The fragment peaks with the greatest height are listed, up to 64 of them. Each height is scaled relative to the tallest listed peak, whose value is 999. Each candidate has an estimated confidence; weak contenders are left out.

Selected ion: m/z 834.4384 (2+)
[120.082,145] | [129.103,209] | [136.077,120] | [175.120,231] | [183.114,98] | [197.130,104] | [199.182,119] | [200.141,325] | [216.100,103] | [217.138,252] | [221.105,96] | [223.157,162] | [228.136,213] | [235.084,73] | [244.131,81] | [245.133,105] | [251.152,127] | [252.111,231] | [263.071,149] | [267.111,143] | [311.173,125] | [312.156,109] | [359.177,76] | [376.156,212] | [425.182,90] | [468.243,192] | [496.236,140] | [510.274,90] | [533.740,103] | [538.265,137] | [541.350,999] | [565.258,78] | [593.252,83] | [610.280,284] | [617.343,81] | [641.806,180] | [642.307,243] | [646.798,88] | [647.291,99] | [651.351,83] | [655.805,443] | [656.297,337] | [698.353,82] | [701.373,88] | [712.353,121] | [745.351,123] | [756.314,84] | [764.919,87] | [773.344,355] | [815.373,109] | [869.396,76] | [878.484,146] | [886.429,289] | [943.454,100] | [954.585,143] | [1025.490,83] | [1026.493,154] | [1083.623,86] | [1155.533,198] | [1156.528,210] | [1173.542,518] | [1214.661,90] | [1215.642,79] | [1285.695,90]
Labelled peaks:
b10+: 1173.542
b11++: 655.805
b6+: 773.344
b7+: 886.429
b5+: 610.280
a2+: 217.138
b10-H2O+ M+1: 1156.528
b10-H2O+: 1155.533
a4+: 468.243
b9-H2O+: 1026.493
b4+: 496.236
a6+: 745.351
b12++: 712.353
immonium Y: 136.077
b2+: 245.133
b8+: 943.454
b11-NH3++: 647.291
int(GTEH): 425.182
b11-H2O++: 646.798
b6-NH3+: 756.314
b5-NH3+: 593.252
b3+: 359.177
b7-NH3+: 869.396
Ranked matches:
#1 MLNHNYIGTEHILL - 99%
PTMs: none; Chemical formula: C75H118N20O21S; Theoretical neutral mass: 1666.8501 Da; Precursor mass error: +7.3 ppm; Intensity explained: 39%; From protein: ATP-dependent Clp protease ATP-binding subunit ClpC1 (clpC1, A0R574); Measured neutral mass: 1666.862 Da; Specificity: one end was not made by the enzyme; Stretches of unproven order: M1-L2, T9-E10

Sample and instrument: The analysed material came from Mycolicibacterium smegmatis MC2 155. Experimental condition: strain: MC2155; treatment: anti-FLAG co-immunoprecipitation. Protease: trypsin. Instrument for these spectra: Q Exactive.